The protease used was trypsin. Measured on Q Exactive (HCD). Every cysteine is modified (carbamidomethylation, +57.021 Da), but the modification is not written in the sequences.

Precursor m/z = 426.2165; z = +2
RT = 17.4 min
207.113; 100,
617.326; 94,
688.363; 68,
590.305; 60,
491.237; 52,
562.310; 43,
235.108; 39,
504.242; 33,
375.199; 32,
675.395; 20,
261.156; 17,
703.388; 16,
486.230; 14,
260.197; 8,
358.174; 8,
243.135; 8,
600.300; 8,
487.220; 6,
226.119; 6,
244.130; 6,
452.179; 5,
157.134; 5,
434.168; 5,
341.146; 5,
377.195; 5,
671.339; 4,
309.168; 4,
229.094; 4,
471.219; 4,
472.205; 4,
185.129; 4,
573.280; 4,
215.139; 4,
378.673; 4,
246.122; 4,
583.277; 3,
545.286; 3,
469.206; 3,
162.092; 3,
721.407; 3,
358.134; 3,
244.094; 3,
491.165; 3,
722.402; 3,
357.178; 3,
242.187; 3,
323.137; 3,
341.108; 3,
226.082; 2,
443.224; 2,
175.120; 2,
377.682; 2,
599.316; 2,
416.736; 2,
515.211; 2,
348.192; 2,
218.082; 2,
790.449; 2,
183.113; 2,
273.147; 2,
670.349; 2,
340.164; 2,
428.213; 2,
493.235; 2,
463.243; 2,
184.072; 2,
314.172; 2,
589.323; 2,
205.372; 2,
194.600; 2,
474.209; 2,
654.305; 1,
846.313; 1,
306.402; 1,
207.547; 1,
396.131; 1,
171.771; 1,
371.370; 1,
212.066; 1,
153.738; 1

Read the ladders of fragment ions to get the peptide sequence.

The precursor's neutral mass is 850.418 Da, given m/z 426.2165 and charge 2+.

The y-ion series, read from the C-terminus, with a start of 19.018 (water plus a proton):
y2 261.156: +242.138 = a gap that may be E + L/I, or K + N (this step gives no order)
y3 375.199: +114.043 = N
y4 504.242: +129.043 = E
y5 617.326: +113.084 = L/I
y6 688.363: +71.037 = A
Between the last y ion and the whole peptide (MH+): 163.06 = Y

b series, N-terminal end first, starting from the mass of a proton (1.007):
b2 235.108: +234.101 = a gap that may be A + Y, or F + S, or H + P (this step gives no order)
b3 348.192: +113.084 = L/I

Reading, N- to C-terminus: YALEN<242.138> (unresolved stretches are given as masses). Read L as L or I.

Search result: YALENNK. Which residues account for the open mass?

NK accounts for the 242.138 gap (calc. 242.138).
Calculated mass 850.418 Da; observed 850.418 Da.

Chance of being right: 99%
Fragment assignments: 207.11 = a2, 617.33 = y5, 688.36 = y6, 235.11 = b2, 504.24 = y4, 375.20 = y3, 261.16 = y2, 486.23 = y4-H2O, 358.17 = y3-NH3, 243.14 = internal-LE, 600.30 = y5-NH3, 487.22 = y4-NH3, 244.13 = y2-NH3, 157.13 = internal-AL-CO, 671.34 = y6-NH3, 309.17 = y5++, 229.09 = internal-NN, 471.22 = internal-LENN, 185.13 = internal-AL, 215.14 = internal-LE-CO, 358.13 = internal-ENN, 244.09 = internal-EN, 357.18 = internal-LEN, 226.08 = internal-EN-H2O, 599.32 = y5-H2O, 348.19 = b3, 670.35 = y6-H2O, 428.21 = internal-ALEN, 314.17 = internal-ALE